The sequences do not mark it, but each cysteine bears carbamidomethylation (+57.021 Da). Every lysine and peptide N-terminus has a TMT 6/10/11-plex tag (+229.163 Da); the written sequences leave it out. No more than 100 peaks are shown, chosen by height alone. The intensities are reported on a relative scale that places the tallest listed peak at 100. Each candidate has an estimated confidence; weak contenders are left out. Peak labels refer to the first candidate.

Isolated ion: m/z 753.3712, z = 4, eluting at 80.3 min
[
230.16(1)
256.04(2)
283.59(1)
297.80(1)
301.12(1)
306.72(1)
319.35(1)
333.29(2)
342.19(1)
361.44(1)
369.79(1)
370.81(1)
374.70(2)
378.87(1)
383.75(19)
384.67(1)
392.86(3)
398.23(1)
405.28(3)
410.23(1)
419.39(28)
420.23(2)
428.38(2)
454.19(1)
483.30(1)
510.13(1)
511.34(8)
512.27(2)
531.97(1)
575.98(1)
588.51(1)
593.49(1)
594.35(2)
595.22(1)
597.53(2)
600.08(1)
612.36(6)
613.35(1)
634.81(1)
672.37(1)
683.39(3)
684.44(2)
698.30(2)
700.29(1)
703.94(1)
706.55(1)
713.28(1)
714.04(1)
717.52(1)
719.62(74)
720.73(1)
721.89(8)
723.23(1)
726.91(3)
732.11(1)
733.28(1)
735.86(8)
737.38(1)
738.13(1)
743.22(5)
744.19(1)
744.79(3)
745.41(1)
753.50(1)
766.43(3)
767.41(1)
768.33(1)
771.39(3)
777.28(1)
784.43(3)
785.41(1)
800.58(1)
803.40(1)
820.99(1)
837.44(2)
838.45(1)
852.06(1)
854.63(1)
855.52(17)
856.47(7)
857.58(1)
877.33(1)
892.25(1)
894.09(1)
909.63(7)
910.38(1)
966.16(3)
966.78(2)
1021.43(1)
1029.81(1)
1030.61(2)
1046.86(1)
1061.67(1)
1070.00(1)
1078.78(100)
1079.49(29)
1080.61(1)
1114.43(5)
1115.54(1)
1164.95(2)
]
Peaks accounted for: y15 2+ at 909.63, y16 2+ +L at 966.16, y18 2+ +PQ at 1078.78, y18 3+ at 719.62, y19 2+ +A at 1114.43, y19 3+ at 743.22, b3 +APL at 511.34, b4 +T at 612.36, b5 +A at 683.39, b6 +T at 784.43, b7 +A at 855.52, b4-H2O at 594.35, b6-H2O at 766.43, b6-H2O 2+ at 383.75, b7-H2O at 837.44, b7-H2O 2+ at 419.39, b3 isotope at 512.27, b4-H2O isotope at 595.22, b4 isotope at 613.35, b5 isotope at 684.44, b6-H2O isotope at 767.41, b6 isotope at 785.41, b7-H2O isotope at 838.45, b7 isotope at 856.47
Assignment: APLTATAPQLDDEEMYSAHM(+15.99)PAHLR
Conf.: tentative, 45%
Runners-up: APLTATAPQLDDEEM(+15.99)YSAHMPAHLR [tentative, 40%]
Observed mass: 3009.456 Da

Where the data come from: Sample origin: Homo sapiens. Recorded for this sample: run type: fraction series; strain: Jurkat; material: cells; health: T-cell acute lymphoblastic leukemia cell line; time: 4 hours; tmt channels: vehicle (DMSO) x3, ALV1 1 µM, ALV2 1 µM; fraction: 4. The proteins had been digested by trypsin. The mass spectrometer used was Orbitrap Fusion Lumos, with CID as the fragmentation method. Low-resolution MS/MS; allow 0.5 m/z on fragment masses.